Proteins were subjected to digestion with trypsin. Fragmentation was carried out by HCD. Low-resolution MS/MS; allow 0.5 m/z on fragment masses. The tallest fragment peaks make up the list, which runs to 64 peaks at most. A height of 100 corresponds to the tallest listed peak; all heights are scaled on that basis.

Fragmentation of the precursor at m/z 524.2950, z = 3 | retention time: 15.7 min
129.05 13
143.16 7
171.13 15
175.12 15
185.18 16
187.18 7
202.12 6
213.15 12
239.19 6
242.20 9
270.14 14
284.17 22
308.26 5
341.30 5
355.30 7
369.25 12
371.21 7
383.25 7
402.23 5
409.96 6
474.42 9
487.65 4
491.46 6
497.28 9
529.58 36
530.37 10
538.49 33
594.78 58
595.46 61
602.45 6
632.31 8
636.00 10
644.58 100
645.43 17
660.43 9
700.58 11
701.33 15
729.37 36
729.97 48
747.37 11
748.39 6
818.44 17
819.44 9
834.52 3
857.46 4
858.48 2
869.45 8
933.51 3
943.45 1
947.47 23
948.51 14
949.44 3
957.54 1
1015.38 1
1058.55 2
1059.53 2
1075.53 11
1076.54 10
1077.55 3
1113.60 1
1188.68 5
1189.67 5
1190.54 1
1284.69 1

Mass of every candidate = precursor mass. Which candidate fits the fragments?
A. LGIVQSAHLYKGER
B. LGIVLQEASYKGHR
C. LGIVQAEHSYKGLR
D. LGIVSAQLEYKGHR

B, sequence LGIVLQEASYKGHR.

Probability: 99%
Fragment assignments: y1 (175.12), y3 (369.25), y3(2+) (185.18), y4 (497.28), y5 (660.43), y6 (747.37), y7 (818.44), y7(2+) (409.96), y8 (947.47), y8(2+) (474.42), y9 (1075.53), y9(2+) (538.49), y10 (1188.68), y10(2+) (594.78), y11(2+) (644.58), y12(2+) (701.33), y13(2+) (729.37), b2 (171.13), b3 (284.17), b4 (383.25), a2 (143.16), a4 (355.30), y6 13C (748.39), y7 13C (819.44), y8 13C (948.51)